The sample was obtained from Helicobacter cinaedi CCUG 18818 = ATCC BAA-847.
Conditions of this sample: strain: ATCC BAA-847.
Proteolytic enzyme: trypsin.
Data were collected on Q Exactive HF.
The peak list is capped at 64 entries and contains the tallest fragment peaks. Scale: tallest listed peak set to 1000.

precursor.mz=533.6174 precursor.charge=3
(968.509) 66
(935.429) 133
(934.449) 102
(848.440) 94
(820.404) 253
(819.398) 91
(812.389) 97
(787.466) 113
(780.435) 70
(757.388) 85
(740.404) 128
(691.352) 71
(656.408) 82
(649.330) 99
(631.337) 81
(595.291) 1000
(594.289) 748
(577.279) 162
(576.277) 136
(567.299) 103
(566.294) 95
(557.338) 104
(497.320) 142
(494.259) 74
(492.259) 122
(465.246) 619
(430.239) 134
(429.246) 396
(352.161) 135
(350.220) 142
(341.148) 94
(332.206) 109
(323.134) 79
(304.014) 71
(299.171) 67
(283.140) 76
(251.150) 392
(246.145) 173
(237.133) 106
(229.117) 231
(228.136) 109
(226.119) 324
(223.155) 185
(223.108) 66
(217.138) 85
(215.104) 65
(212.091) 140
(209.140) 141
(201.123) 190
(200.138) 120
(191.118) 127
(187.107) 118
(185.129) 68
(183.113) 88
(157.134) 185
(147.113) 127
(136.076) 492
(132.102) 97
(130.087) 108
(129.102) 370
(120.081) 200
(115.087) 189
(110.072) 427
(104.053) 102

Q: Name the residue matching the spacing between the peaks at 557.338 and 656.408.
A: Between the peaks lies a gap of 99.070, matching valine (V), for which the residue mass is 99.068.

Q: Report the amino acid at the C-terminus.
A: Lysine, written K.

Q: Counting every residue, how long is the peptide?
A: A total of 14 residues.

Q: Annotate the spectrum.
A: y(1)+ +K (147.113); y(4)+ +PGQ (429.246); y(5)+ +K (557.338); y(6)+ +V (656.408); b(2)+ +HV (237.133); b(3)+ +D (352.161); b(4)+ +I (465.246); b(6)+ +PS (649.330); b(7)+ +Y (812.389); y(1)-H2O+ (129.102); y(1)-NH3+ (130.087); a(2)+ (209.140); internal PGQ (283.140); immonium M (104.053); immonium H (110.072); immonium Y (136.076)

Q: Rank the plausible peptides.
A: HVDIPSYMVKPGQK - 0.99

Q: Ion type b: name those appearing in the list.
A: b2, b3, b4, b6 and b7.

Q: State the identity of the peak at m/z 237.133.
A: The ion observed at m/z 237.133 is b(2)+. It represents the first 2 residues (HV), charge 1+.

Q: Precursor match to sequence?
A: Using the theoretical m/z of 533.6168, one obtains an error of +1.1 ppm.

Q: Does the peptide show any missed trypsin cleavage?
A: Missed sites: 0.